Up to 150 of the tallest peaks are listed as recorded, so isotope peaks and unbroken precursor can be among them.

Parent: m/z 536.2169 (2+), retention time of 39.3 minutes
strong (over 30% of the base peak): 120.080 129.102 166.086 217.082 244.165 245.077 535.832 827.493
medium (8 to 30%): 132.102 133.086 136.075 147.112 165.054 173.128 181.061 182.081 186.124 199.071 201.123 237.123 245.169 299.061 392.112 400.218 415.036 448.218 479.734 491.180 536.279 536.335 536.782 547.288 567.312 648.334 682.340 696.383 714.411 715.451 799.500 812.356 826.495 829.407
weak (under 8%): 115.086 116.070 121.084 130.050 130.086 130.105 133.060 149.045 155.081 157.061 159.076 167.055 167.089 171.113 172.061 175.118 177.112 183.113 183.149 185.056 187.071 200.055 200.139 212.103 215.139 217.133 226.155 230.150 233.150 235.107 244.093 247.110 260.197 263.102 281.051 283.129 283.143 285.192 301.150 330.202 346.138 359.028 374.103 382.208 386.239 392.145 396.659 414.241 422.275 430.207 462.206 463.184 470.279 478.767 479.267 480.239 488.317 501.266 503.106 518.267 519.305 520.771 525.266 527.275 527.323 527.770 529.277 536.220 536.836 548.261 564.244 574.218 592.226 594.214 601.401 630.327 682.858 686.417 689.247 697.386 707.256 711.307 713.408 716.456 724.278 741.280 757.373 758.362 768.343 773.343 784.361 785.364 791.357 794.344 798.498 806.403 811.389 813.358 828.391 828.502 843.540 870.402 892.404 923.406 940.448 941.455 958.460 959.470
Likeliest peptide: DEM[Oxidation]VTDQAF
Reliability: almost certain, 99%
PTMs: oxidation on M3
Chemical formula: C44H66N10O19S
Calculated monoisotopic mass: 1070.4226 Da
Cleavages seen: 7 of 8
Precursor neutral mass: 1070.419 Da
Ions assigned: 120.080 is imm(F); 121.084 is imm(F) isotope; 166.086 is y1; 167.089 is y1 isotope; 217.082 is a2; 237.123 is y2; 245.077 is b2; 374.103 is b3-H2O; 392.112 is b3; 463.184 is y4-NH3; 491.180 is b4; 536.220 is prec 2+; 574.218 is b5-H2O; 592.226 is b5; 689.247 is b6-H2O; 707.256 is b6; 892.404 is y8-CH4SO

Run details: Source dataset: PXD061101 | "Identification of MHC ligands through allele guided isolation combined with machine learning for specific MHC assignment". The biological source of the sample is Homo sapiens. The study tests how the acetonitrile concentration used to elute MHC class I ligands from C18 cartridges changes which ligands are recovered, including modified peptides and allele-specific ligands. Immunoprecipitated MHC eluates from one cell line lysate were split and eluted with 5%, 20%, 35%, 50% acetonitrile or a sequential mix. The data also support a new MHC class I ligand prediction algorithm. Conditions of this sample: strain: LP-1; material: cell line MHC class I immunopeptides; extract: sequential acetonitrile elution (mix). The experiment did not involve protease digestion of the sample. Note that the data were acquired on Q Exactive with HCD fragmentation.